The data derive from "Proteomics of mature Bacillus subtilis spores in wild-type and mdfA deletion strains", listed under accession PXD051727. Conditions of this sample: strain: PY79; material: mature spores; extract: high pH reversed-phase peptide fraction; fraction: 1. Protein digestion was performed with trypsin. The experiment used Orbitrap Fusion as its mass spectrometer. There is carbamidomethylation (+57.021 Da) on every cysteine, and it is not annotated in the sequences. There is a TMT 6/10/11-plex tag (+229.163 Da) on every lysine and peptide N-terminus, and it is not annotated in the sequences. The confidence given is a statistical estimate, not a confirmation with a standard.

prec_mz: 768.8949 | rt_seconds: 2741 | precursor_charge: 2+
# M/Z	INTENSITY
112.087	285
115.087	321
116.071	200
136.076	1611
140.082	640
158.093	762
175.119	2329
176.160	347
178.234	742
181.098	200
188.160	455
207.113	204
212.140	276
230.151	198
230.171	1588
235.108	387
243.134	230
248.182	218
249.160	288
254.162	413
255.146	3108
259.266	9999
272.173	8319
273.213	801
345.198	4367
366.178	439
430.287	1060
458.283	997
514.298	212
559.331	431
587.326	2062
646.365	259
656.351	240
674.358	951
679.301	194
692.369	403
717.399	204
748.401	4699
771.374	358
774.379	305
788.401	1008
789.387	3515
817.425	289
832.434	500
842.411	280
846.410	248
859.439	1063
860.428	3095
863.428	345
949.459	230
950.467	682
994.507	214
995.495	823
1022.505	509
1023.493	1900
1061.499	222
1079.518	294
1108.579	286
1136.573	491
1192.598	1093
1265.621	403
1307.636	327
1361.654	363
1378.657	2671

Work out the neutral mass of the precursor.
First m/z − 1.00728, then × 2: 1535.775 Da.

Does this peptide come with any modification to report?
Yes. Reportable: deamidation on N5.

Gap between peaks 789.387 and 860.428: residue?
Observed 71.041, residue mass 71.037, matched to alanine (A).

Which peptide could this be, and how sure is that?
DIESN(deam)AYLEPR
Posterior probability: 99%

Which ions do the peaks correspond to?
- 175.119: y1
- 272.173: y2
- 514.298: y4
- 748.401: y6
- 863.428: y7
- 950.467: y8
- 1192.598: y10
- 345.198: b1
- 458.283: b2
- 587.326: b3
- 674.358: b4
- 789.387: b5
- 860.428: b6
- 1023.493: b7
- 1136.573: b8
- 1265.621: b9
- 158.093: y1-NH3
- 254.162: y2-H2O
- 255.146: y2-NH3
- 846.410: y7-NH3
- 1061.499: y9-H2O
- 656.351: b4-H2O
- 771.374: b5-H2O
- 842.411: b6-H2O
- 430.287: a2
- 559.331: a3
- 646.365: a4
- 995.495: a7
- 1108.579: a8
- 207.113: int. AY-CO
- 235.108: int. AY
- 243.134: int. IE
- 112.087: Imm-R-NH3
- 136.076: Imm-Y
- 230.171: intact tag

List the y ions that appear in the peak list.
y1, y2, y4, y6, y7, y8 and y10.

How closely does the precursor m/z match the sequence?
The mass error is +5.3 ppm, as the calculated m/z is 768.8908.

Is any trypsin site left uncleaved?
Missed sites: 0.